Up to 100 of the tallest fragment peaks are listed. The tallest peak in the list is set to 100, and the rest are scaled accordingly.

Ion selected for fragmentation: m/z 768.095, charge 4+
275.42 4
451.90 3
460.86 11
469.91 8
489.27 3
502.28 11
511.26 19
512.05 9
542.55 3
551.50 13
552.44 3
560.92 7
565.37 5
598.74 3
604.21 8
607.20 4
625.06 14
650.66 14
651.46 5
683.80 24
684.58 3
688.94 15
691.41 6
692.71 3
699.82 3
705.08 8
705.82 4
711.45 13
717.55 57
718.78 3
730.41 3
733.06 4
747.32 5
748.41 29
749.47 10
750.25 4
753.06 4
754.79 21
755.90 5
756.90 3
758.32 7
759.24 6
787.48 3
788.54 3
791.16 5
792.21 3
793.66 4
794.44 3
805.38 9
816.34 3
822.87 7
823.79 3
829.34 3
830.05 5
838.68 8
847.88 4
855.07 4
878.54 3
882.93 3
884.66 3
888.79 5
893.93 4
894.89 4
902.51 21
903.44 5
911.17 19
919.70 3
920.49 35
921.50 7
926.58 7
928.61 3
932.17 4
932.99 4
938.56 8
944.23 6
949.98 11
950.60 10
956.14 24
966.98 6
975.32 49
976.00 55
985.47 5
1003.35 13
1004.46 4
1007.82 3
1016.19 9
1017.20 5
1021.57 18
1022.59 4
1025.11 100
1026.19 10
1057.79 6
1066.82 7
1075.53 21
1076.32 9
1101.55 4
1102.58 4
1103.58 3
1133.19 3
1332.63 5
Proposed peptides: {"AHLNEPEFYM(+15.99)QC(+57.02)GNIEVTN(+0.98)GGSDTLAGK": "almost certain, 98%"}
Share of listed intensity explained: 42% | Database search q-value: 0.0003 | Protein match: lytic cellulose monooxygenase (C4-dehydrogenating) (HYQ45_006245, A0A8I2ZQH3) | Position in protein: 189-216 | Residues the ladder does not order: A1-E5, P6-F8, C12-I15, T24-K28
Peak annotations: 460.86 (y10++ or b8-H2O++), 489.27 (y5), 511.26 (y11++), 551.50 (b9++), 565.37 (b5), 604.21 (y6), 625.06 (b10++), 688.94 (b11++), 691.41 (y7), 748.41 (y8), 749.47 (y8 isotope), 787.48 (y9-H2O), 805.38 (y9), 911.17 (b15++), 920.49 (y10), 938.56 (b8), 975.32 (b16++), 1016.19 (b17-H2O++), 1021.57 (y11), 1022.59 (y11 isotope), 1025.11 (b17++), 1075.53 (b18++), 1101.55 (b9), 1102.58 (y12-H2O), 1133.19 (b19++)

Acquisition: The sample was obtained from Verticillium longisporum. Sample conditions: strain: Vl43; material: culture supernatant (exoproteome); medium: simulated xylem medium; time: 4 days in test medium after 4 days pre-culture. The proteins had been digested by trypsin. Spectra were recorded on LTQ Orbitrap Velos using CID fragmentation. Fragment masses are of low resolution, good to about 0.5 m/z.